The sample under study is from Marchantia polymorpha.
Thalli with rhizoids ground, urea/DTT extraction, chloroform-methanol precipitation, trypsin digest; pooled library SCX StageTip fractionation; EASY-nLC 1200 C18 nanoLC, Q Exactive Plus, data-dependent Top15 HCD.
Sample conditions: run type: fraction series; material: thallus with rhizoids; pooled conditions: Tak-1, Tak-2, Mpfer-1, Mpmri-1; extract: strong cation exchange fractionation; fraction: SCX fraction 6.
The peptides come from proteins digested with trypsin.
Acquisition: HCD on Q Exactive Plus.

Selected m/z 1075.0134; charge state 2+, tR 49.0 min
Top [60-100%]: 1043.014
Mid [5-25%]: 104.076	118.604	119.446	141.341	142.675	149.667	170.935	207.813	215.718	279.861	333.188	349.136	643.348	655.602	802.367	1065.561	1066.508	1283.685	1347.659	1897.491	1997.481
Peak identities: 333.188 is y3 | 802.367 is y7 | 1043.014 is p-CH4SO²⁺ | 1066.508 is p-NH3²⁺ | 1347.659 is b12
Top candidate: LANTVTM[Oxidation]SELRDPQEDSAR, possible
Measured neutral mass: 2148.012 Da